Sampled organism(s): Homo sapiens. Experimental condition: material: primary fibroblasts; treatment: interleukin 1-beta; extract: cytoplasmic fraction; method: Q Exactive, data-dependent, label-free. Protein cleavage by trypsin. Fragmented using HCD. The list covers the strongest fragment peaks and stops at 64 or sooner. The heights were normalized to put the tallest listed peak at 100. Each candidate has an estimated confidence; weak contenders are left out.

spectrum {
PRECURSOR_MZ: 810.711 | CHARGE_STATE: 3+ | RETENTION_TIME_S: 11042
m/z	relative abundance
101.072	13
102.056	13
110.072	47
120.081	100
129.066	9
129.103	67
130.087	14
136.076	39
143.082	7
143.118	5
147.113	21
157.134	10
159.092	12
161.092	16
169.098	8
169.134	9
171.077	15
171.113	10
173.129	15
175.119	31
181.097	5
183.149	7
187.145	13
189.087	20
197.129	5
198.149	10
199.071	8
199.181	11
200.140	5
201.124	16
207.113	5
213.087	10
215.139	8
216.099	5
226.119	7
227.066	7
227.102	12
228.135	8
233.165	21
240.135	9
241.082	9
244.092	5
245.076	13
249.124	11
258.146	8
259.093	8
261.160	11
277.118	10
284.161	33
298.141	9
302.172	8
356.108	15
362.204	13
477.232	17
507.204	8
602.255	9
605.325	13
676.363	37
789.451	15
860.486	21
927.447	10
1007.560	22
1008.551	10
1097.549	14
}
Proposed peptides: {"TSLFEEDEEDDLFAIAKDSQK": "99%"}
Intensity explained: 47% | Backbone bonds with an ion: 10 of 20 | Protein: WASH complex subunit 2A (WASHC2A, Q641Q2) | Taxon: Homo sapiens | Observed mass: 2429.111 Da | Order not shown by the fragments: T1-S2, F4-L12, S19-Q20
Marked peaks:
| m/z | ion |
|---|---|
| 101.072 | imm Q |
| 102.056 | imm E |
| 120.081 | imm F |
| 129.103 | y1-H2O |
| 130.087 | y1-NH3 |
| 147.113 | y1 |
| 161.092 | a2 |
| 171.077 | b2-H2O |
| 189.087 | b2 |
| 258.146 | y2-NH3 |
| 284.161 | b3-H2O |
| 302.172 | b3 |
| 362.204 | y3 |
| 477.232 | y4 |
| 605.325 | y5 |
| 676.363 | y6 |
| 789.451 | y7 |
| 860.486 | y8 |
| 1007.560 | y9 |